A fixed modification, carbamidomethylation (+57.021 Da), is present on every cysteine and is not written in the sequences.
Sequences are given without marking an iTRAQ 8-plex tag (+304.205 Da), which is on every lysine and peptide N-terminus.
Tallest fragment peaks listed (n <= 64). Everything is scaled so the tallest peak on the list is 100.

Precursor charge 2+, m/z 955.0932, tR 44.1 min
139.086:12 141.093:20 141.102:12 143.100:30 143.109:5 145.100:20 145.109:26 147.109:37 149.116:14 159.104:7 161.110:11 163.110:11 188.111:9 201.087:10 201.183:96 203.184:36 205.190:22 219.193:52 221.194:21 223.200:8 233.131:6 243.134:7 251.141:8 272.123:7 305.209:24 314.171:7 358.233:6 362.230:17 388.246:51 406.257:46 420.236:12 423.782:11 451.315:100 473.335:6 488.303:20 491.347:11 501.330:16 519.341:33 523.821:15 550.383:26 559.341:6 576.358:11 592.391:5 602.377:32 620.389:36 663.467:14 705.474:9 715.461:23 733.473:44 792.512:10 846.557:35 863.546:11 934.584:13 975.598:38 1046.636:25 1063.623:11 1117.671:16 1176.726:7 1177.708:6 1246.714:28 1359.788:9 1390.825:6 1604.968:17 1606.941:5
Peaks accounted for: 201.087 is int EA, 243.134 is int LE, 272.123 is int EAA, 305.209 is whole tag, 314.171 is int LEA, 406.257 is b1, 451.315 is y1, 491.347 is a2, 501.330 is b2-H2O, 519.341 is b2, 550.383 is y2, 592.391 is a3, 602.377 is b3-H2O, 620.389 is b3, 663.467 is y3, 705.474 is a4, 715.461 is b4-H2O, 733.473 is b4, 792.512 is y4, 846.557 is b5, 863.546 is y5, 934.584 is y6, 975.598 is b6, 1046.636 is b7, 1063.623 is y7, 1117.671 is b8, 1246.714 is b9, 1359.788 is b10, 1390.825 is y10
Best candidate: TLTLLEAAELVK, high, 99%
Formula: C73[13C]14H153N19[15N]2O25; Error: -2.0 ppm; Bonds covered: 11 of 11; From protein: Large ribosomal subunit protein bL12 (rplL, B3DFA3); Residues: 13-24; Observed mass: 1908.172 Da; Stretches of unproven order: none

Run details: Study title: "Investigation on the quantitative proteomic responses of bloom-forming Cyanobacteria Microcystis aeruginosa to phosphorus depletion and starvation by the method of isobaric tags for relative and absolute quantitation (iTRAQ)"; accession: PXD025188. Organism(s): Microcystis aeruginosa. The sample: strain: FACHB-905; material: cells; medium: BG-11 with varied phosphorus; time: 7 days; mixed conditions: phosphorus 5.4 mg/L (2 replicates), 0.054 mg/L (3 replicates), 0 mg/L (3 replicates); fraction: SCX fraction 5. Enzyme used for proteolysis: trypsin. Which instrument and fragmentation? Q Exactive HF and HCD.